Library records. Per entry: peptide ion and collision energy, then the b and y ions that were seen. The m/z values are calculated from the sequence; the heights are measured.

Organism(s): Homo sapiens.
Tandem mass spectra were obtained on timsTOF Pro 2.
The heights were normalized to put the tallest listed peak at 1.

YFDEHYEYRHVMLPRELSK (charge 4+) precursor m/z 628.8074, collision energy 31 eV
pico 311.139 intens. 0.45 b2
pico 365.216 intens. 0.72 y6^2+
pico 426.166 intens. 0.34 b3
pico 555.209 intens. 0.05 b4
pico 605.342 intens. 0.66 y10^2+
pico 632.373 intens. 0.42 y5
pico 652.273 intens. 0.30 b9^2+
pico 683.393 intens. 0.61 y11^2+
pico 692.267 intens. 0.63 b5
pico 720.802 intens. 0.52 b10^2+
pico 729.425 intens. 0.88 y6
pico 764.924 intens. 0.13 y12^2+
pico 770.336 intens. 0.46 b11^2+
pico 829.446 intens. 0.64 y13^2+
pico 842.509 intens. 0.55 y7
pico 855.331 intens. 0.34 b6
pico 910.977 intens. 1.00 y14^2+
pico 973.550 intens. 0.42 y8
pico 984.373 intens. 0.23 b7

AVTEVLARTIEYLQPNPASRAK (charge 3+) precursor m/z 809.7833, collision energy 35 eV
pico 315.190 intens. 0.11 y6^2+
pico 401.203 intens. 0.33 b4
pico 420.738 intens. 0.94 y8^2+
pico 461.283 intens. 0.32 y4
pico 484.767 intens. 0.28 y9^2+
pico 500.271 intens. 0.42 b5
pico 541.309 intens. 0.29 y10^2+
pico 592.338 intens. 0.30 b11^2+
pico 613.356 intens. 0.52 b6
pico 622.841 intens. 0.49 y11^2+
pico 629.373 intens. 0.27 y6
pico 673.869 intens. 0.27 b12^2+
pico 687.362 intens. 0.32 y12^2+
pico 730.411 intens. 0.27 b13^2+
pico 743.416 intens. 0.17 y7
pico 794.428 intens. 0.31 y14^2+
pico 794.441 intens. 0.77 b14^2+
pico 840.469 intens. 1.00 y8
pico 840.494 intens. 0.21 b8
pico 842.967 intens. 0.03 b15^2+
pico 872.479 intens. 0.30 y15^2+
pico 907.997 intens. 0.34 y16^2+
pico 941.541 intens. 0.36 b9
pico 964.539 intens. 0.19 y17^2+
pico 968.527 intens. 0.26 y9
pico 1014.073 intens. 0.19 y18^2+
pico 1054.625 intens. 0.22 b10
pico 1078.595 intens. 0.19 y19^2+
pico 1081.611 intens. 0.23 y10
pico 1129.119 intens. 0.40 y20^2+
pico 1183.668 intens. 0.20 b11
pico 1244.675 intens. 0.25 y11
pico 1346.731 intens. 0.37 b12
pico 1459.816 intens. 0.44 b13
pico 1587.849 intens. 0.43 y14
pico 1587.874 intens. 0.03 b14

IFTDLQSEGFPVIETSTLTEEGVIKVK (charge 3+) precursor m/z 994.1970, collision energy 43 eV
pico 261.160 intens. 0.41 b2
pico 477.234 intens. 0.60 b4
pico 487.360 intens. 0.39 y4
pico 586.429 intens. 0.38 y5
pico 590.318 intens. 1.00 b5
pico 643.450 intens. 0.49 y6
pico 718.377 intens. 0.38 b6
pico 767.422 intens. 0.51 y14^2+
pico 772.493 intens. 0.33 y7
pico 805.409 intens. 0.13 b7
pico 823.964 intens. 0.59 y15^2+
pico 873.498 intens. 0.36 y16^2+
pico 922.025 intens. 0.55 y17^2+
pico 934.452 intens. 0.32 b8
pico 991.473 intens. 0.35 b9
pico 995.559 intens. 0.25 y18^2+
pico 1002.583 intens. 0.06 y9
pico 1024.070 intens. 0.40 y19^2+
pico 1088.591 intens. 0.06 y20^2+
pico 1132.107 intens. 0.39 y21^2+
pico 1138.542 intens. 0.28 b10
pico 1196.136 intens. 0.43 y22^2+
pico 1216.715 intens. 0.22 y11
pico 1235.594 intens. 0.67 b11
pico 1252.678 intens. 0.17 y23^2+
pico 1360.716 intens. 0.39 y25^2+
pico 1404.794 intens. 0.39 y13
pico 1533.837 intens. 0.11 y14

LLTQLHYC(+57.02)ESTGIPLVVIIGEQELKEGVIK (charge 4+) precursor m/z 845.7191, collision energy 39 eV
pico 260.197 intens. 0.39 y2
pico 328.223 intens. 0.31 b3
pico 456.282 intens. 0.47 b4
pico 545.329 intens. 0.11 y5
pico 615.340 intens. 0.50 y11^2+
pico 623.300 intens. 0.37 b10^2+
pico 671.882 intens. 0.04 y12^2+
pico 673.424 intens. 0.29 y6
pico 702.335 intens. 0.44 b12^2+
pico 706.425 intens. 0.46 b6
pico 728.424 intens. 0.50 y13^2+
pico 758.877 intens. 0.39 b13^2+
pico 777.959 intens. 0.41 y14^2+
pico 786.508 intens. 0.09 y7
pico 827.493 intens. 0.47 y15^2+
pico 869.488 intens. 0.26 b7
pico 884.035 intens. 0.42 y16^2+
pico 915.551 intens. 0.19 y8
pico 932.561 intens. 1.00 y17^2+
pico 989.103 intens. 0.45 y18^2+
pico 1017.614 intens. 0.33 y19^2+
pico 1019.556 intens. 0.26 b18^2+
pico 1029.519 intens. 0.19 b8
pico 1068.138 intens. 0.69 y20^2+
pico 1158.561 intens. 0.20 b9
pico 1172.652 intens. 0.31 y10
pico 1229.674 intens. 0.29 y11
pico 1245.593 intens. 0.18 b10
pico 1342.758 intens. 0.34 y12
pico 1403.662 intens. 0.30 b12
pico 1455.842 intens. 0.19 y13
pico 1516.746 intens. 0.67 b13
pico 1554.910 intens. 0.32 y14

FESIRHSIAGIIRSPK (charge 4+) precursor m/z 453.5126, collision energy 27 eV
pico 277.118 intens. 0.69 b2
pico 300.695 intens. 0.90 y5^2+
pico 331.198 intens. 0.77 y3
pico 385.748 intens. 0.94 y7^2+
pico 421.266 intens. 0.82 y8^2+
pico 429.217 intens. 0.90 b7^2+
pico 487.299 intens. 0.15 y4
pico 521.277 intens. 1.00 b9^2+
pico 600.383 intens. 0.52 y5
pico 606.330 intens. 0.62 b11^2+
pico 633.336 intens. 0.75 b5
pico 770.394 intens. 0.39 b6
pico 770.488 intens. 0.85 y7
pico 784.439 intens. 0.30 b14^2+
pico 841.525 intens. 0.92 y8
pico 1041.641 intens. 0.60 y10

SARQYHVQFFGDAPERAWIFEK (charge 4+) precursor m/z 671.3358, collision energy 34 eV
pico 276.155 intens. 0.17 y2
pico 372.183 intens. 0.48 b6^2+
pico 421.717 intens. 0.60 b7^2+
pico 423.224 intens. 0.39 y3
pico 485.746 intens. 0.39 b8^2+
pico 536.308 intens. 0.22 y4
pico 559.281 intens. 1.00 b9^2+
pico 606.299 intens. 0.36 b5
pico 623.833 intens. 0.46 y10^2+
pico 661.325 intens. 0.52 b11^2+
pico 681.346 intens. 0.43 y11^2+
pico 709.857 intens. 0.30 y12^2+
pico 718.839 intens. 0.42 b12^2+
pico 743.358 intens. 0.47 b6
pico 754.357 intens. 0.39 b13^2+
pico 783.391 intens. 0.16 y13^2+
pico 793.424 intens. 0.19 y6
pico 842.427 intens. 0.14 b7
pico 856.925 intens. 0.36 y14^2+
pico 867.405 intens. 0.18 b15^2+
pico 920.954 intens. 0.30 y15^2+
pico 949.525 intens. 0.22 y7
pico 970.485 intens. 0.23 b8
pico 970.489 intens. 0.25 y16^2+
pico 1074.014 intens. 0.41 b18^2+
pico 1262.630 intens. 0.32 y20^2+